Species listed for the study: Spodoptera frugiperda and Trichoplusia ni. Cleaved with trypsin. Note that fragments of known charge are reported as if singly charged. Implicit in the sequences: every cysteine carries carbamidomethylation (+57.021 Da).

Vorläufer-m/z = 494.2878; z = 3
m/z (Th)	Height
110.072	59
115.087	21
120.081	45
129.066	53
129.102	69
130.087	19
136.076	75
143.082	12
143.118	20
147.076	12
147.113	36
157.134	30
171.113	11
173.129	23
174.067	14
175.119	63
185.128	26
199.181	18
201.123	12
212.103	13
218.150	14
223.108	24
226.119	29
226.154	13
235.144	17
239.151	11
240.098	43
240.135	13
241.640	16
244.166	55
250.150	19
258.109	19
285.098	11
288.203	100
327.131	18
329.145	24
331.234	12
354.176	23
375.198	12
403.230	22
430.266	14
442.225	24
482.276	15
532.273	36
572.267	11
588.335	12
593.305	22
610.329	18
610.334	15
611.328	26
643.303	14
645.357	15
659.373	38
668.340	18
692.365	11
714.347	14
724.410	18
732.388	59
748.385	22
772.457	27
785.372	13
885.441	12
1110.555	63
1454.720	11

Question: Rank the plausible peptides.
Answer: KQPQQVLAEQIAK, 0.99

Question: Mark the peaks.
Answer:
b2-H2O^2 120.081
y1-H2O 129.102
y1-NH3 130.087
y1 147.113
y2-NH3 201.123
y2 218.150
b2-H2O 239.151
b2-NH3 240.135
b4^2 241.640
internal AEQ 329.145
y3 331.234
internal QPQ 354.176
b7-NH3^2 403.230
b4 482.276
y5 588.335
b5-NH3 593.305
b5 610.329
y6 659.373
y7 772.457

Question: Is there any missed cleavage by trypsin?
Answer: 1 found, after K1.

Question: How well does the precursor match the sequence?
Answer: Calculated m/z: 494.2876; error: +0.4 ppm.